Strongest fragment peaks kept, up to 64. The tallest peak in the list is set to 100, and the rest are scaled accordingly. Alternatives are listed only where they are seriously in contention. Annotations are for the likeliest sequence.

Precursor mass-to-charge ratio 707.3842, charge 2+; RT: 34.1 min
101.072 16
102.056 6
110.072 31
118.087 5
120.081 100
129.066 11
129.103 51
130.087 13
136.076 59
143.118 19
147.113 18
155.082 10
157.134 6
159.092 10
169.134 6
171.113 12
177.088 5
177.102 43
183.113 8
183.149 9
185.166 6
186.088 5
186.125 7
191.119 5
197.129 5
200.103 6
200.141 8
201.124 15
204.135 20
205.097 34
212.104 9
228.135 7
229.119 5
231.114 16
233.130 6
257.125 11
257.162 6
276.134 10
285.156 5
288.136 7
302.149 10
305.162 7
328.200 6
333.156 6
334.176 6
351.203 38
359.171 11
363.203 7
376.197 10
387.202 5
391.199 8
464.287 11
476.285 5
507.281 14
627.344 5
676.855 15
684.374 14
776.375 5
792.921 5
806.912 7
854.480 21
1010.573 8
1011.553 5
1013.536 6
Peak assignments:
147.113 y1
204.135 y2
351.203 y3
464.287 y4
684.374 y6
854.480 y8
1010.573 y10
205.097 b2
276.134 b3
333.156 b4
129.103 y1-H2O
130.087 y1-NH3
186.125 y2-H2O
334.176 y3-NH3
177.102 a2
305.162 a4
101.072 int. AG-CO
129.066 int. AG
143.118 int. GI-CO
171.113 int. GI
186.088 int. GAG
200.103 int. AGA
228.135 int. AGV
257.125 int. AGAG
285.156 int. GAGV
391.199 int. GIGY
120.081 imm(F)
136.076 imm(Y)
Candidates, best first: {"GFAGAGVGIGYIFGK": "99%"}
PTMs: none
Elemental formula: C68H100N16O17
Precursor mass error: +6.1 ppm
Matched intensity: 65%
Protein's organism: Nitrospira moscoviensis
Neutral mass: 1412.754 Da
Termini: one end was not made by the enzyme

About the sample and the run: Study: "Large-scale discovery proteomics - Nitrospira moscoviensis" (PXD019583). The material is from Nitrospira moscoviensis. Sample conditions: strain: M-1; genome: NZ_CP011801.1; material: cells; medium: NOB mineral salts medium with nitrite; setting: membrane bioreactor, steady state; extract: membrane protein fraction (DDM solubilised). Peptides were produced with trypsin as the protease. The instrument was Q Exactive.